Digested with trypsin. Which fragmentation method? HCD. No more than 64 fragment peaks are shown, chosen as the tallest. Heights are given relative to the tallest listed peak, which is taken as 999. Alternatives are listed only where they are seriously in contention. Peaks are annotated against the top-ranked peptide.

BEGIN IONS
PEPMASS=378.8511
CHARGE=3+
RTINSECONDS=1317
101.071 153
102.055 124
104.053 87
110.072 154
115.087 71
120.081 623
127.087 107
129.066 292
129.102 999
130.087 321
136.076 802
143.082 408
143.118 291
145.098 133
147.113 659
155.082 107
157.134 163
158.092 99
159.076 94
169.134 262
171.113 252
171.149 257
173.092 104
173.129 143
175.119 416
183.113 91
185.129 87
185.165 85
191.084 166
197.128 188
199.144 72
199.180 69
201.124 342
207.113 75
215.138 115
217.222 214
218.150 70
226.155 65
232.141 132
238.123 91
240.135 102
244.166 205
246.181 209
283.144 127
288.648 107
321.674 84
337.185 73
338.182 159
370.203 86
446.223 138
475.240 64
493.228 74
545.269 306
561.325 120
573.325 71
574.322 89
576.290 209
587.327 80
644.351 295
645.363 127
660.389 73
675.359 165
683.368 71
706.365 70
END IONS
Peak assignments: 136.08 immonium Y; 175.12 y1+; 576.29 y4+; 675.36 y5+; 338.18 y2+; 110.07 immonium H; 102.06 a1+; 288.65 y4++; 158.09 y1-NH3+; 238.12 y3++; 475.24 y3+
Hits:
1. EC(cam)AVVTHYR 0.99
Formula: C48H75N15O15S | Precursor error: +2.4 ppm | Explained intensity: 20%